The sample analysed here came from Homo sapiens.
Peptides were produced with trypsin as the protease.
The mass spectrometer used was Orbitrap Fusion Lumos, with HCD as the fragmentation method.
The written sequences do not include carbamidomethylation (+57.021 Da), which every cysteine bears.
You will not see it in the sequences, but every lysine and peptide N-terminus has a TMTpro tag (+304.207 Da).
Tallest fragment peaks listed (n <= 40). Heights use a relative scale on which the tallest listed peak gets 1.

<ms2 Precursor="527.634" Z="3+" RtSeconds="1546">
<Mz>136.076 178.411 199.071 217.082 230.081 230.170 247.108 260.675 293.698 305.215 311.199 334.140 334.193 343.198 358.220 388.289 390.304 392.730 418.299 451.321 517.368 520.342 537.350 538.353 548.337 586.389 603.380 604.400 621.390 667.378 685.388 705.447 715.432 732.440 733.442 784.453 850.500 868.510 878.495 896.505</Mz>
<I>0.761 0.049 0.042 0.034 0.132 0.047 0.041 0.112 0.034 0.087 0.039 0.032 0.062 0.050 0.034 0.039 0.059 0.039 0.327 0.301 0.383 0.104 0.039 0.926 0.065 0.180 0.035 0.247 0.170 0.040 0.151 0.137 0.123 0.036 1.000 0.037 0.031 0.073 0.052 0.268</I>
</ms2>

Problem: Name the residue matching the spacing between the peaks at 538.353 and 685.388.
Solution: The gap amounts to 147.035; the matching residue is methionine (M) with oxidation at residue mass 147.035.

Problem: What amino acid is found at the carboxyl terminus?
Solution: Lysine, symbol K.

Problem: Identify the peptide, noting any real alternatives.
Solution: LVSEYM[Oxidation]SK, confident

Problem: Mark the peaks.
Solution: y1+ = 451.321; y2+ = 538.353; y3+ = 685.388; y3++ = 343.198; b1+ = 418.299; b2+ = 517.368; b3+ = 604.400; b4+ = 733.442; b5+ = 896.505; y2-H2O+ = 520.342; y2-H2O++ = 260.675; y3-CH4SO+ = 621.390; y3-H2O+ = 667.378; y3-CH4SO++ = 311.199; y3-H2O++ = 334.193; y4-CH4SO+ = 784.453; b3-H2O+ = 586.389; b4-H2O+ = 715.432; b5-H2O+ = 878.495; a1+ = 390.304; a4+ = 705.447; a5+ = 868.510; int SE-H2O = 199.071; int SE = 217.082; imm(Y) = 136.076; whole tag = 305.215

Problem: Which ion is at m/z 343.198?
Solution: m/z 343.198: y3++, the last 3 residues (MSK), charge 2+.

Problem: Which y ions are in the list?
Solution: y1, y2 and y3.

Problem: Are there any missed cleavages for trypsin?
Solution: There are none.

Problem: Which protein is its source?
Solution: Alcohol dehydrogenase class-3 (ADH5, P11766), residues 331 to 338.